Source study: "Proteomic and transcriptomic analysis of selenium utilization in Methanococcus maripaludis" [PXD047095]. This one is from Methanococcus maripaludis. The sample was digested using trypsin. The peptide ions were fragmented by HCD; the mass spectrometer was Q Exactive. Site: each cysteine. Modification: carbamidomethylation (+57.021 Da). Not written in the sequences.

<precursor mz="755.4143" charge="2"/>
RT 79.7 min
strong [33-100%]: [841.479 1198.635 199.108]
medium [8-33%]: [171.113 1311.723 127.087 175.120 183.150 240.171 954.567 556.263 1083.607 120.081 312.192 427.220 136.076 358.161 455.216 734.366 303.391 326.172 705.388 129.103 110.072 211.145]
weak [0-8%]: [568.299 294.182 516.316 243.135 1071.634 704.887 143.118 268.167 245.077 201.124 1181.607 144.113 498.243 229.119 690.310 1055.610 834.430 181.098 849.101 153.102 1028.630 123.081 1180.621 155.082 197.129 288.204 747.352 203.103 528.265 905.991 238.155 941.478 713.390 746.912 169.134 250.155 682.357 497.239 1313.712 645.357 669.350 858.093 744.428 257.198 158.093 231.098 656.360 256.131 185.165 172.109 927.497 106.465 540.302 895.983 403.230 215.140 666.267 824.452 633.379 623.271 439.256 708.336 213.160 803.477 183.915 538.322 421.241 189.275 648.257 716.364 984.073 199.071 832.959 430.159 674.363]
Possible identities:
- TPIDEIPVEIVER | 99%
Modifications: none
Precursor mass error: +3.6 ppm
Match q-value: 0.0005
Precursor neutral mass: 1508.814 Da
Residues the ladder does not order: V11-E12
Annotation: y1-NH3 at 158.09 | int. PV-CO at 169.13 | a2 at 171.11 | y1 at 175.12 | b2-H2O at 181.10 | int. PI-CO at 183.15 | int. IV-CO at 185.17 | int. PV at 197.13 | b2 at 199.11 | int. ID-CO at 201.12 | int. PI at 211.15 | int. IV at 213.16 | int. EI-CO at 215.14 | int. ID at 229.12 | int. EI at 243.14 | int. DE at 245.08 | b3-H2O at 294.18 | b3 at 312.19 | int. PID at 326.17 | int. IDE at 358.16 | y3 at 403.23 | y7^2+ at 421.24 | b4 at 427.22 | int. EIPV at 439.26 | int. PIDE at 455.22 | y4 at 516.32 | a5 at 528.27 | int. PVEIV at 538.32 | b5 at 556.26 | int. PIDEI at 568.30 | y5 at 645.36 | y11^2+ at 656.36 | b6 at 669.35 | y12^2+ at 704.89 | y12^2+ isotope at 705.39 | y6 at 744.43 | y7-NH3 at 824.45 | y7 at 841.48 | y8 at 954.57 | y9 at 1083.61 | y10-H2O at 1180.62 | y10-NH3 at 1181.61 | y10 at 1198.64 | y11 at 1311.72